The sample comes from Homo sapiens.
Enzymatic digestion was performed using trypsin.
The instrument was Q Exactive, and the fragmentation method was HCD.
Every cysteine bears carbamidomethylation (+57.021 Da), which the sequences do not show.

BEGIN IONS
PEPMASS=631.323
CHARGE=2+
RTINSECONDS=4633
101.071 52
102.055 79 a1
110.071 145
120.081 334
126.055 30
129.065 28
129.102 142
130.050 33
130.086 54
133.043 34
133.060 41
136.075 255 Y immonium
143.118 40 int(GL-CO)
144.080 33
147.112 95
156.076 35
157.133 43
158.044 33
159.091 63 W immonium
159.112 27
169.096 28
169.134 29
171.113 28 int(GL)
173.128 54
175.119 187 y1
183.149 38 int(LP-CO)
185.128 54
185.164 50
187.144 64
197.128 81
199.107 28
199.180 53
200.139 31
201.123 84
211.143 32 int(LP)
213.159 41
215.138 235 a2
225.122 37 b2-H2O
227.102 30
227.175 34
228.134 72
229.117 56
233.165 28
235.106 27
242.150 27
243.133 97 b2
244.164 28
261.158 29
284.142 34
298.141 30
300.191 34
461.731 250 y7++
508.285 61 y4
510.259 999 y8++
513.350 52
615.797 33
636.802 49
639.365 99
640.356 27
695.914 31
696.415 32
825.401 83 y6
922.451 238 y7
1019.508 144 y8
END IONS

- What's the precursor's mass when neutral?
  Neutral mass = 2 × (m/z − 1.00728) = 1260.631 Da.

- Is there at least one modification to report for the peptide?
  No.

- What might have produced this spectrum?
  ELPPWMYGLR (99%)